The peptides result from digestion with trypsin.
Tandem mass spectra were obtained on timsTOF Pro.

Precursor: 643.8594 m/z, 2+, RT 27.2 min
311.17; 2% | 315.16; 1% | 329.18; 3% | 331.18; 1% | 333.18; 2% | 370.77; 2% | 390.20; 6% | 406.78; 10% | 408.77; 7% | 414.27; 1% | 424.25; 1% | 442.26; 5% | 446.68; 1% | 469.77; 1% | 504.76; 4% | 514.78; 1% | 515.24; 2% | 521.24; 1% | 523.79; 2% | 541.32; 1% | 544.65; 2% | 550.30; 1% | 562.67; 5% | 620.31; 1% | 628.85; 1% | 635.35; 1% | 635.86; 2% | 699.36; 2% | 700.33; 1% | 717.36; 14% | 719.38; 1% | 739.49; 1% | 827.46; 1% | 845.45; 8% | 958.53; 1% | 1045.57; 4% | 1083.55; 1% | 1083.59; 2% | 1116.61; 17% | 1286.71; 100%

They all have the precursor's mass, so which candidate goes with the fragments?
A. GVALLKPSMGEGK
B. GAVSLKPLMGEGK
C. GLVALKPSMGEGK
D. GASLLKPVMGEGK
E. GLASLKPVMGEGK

GLASLKPVMGEGK, choice E. In terms of matched b and y ions, the counts are 4 for A, 5 for B, 5 for C, 10 for D and 12 for E.

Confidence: 99%
Identified fragments: b(4)-H2O (311.17) | y(3)-H2O (315.16) | b(4) (329.18) | y(3) (333.18) | y(4) (390.20) | a(5) (414.27) | b(5)-H2O (424.25) | b(5) (442.26) | y(10)-NH3 2+ (514.78) | y(5) (521.24) | y(11)-NH3 2+ (550.30) | y(6) (620.31) | prec-NH3 2+ (635.35) | y(7)-H2O (699.36) | y(7)-NH3 (700.33) | y(7) (717.36) | y(8) (845.45) | y(9) (958.53) | y(10) (1045.57) | b(11) (1083.59) | y(11) (1116.61) | prec (1286.71)